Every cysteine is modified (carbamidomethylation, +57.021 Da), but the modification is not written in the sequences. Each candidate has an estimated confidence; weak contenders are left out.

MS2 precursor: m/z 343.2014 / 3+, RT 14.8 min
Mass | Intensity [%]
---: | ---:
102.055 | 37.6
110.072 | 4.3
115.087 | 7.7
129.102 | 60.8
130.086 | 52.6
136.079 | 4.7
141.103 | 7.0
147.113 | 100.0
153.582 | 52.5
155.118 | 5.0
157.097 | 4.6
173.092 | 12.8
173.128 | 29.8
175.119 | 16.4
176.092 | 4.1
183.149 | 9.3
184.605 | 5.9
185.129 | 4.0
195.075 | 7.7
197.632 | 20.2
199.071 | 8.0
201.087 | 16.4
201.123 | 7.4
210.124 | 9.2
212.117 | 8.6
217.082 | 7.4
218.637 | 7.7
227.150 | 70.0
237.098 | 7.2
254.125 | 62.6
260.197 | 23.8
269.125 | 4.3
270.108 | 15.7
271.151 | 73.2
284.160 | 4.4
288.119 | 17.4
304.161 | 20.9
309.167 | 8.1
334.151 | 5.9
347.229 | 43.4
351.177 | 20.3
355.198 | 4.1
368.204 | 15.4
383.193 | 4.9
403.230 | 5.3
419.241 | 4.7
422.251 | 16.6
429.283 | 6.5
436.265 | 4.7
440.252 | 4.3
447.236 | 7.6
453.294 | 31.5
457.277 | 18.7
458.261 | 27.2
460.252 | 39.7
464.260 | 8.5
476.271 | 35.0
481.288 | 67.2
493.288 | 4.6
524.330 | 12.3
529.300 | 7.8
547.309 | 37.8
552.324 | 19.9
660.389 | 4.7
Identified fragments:
102.055  imm(E)
129.102  y1-H2O+
130.086  y1-NH3+
136.079  b2++
147.113  y1+
173.092  int AE-CO
173.128  int SI-CO
176.092  b3-NH3++
184.605  b3++
185.129  int LA
199.071  int ES-H2O
201.087  int AE
201.123  int SI
217.082  int ES
254.125  b2-NH3+
260.197  y2+
270.108  int AES-H2O
271.151  b2+
288.119  int AES
347.229  y3+
351.177  b3-NH3+
368.204  b3+
453.294  a4+
457.277  y8++
458.261  y4-H2O+
464.260  b4-NH3+
476.271  y4+
481.288  b4+
524.330  a5+
529.300  y5-H2O+
547.309  y5+
552.324  b5+
660.389  y6+
Leading candidate: NRPLAESIK
Confidence in the match: confident
Molecular formula: C44H78N14O14
Calculated monoisotopic mass: 1026.5822 Da
Precursor neutral mass: 1026.582 Da
Residues the ladder does not order: none

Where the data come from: The protease used was trypsin. How were the spectra acquired? On Q Exactive HF, using HCD.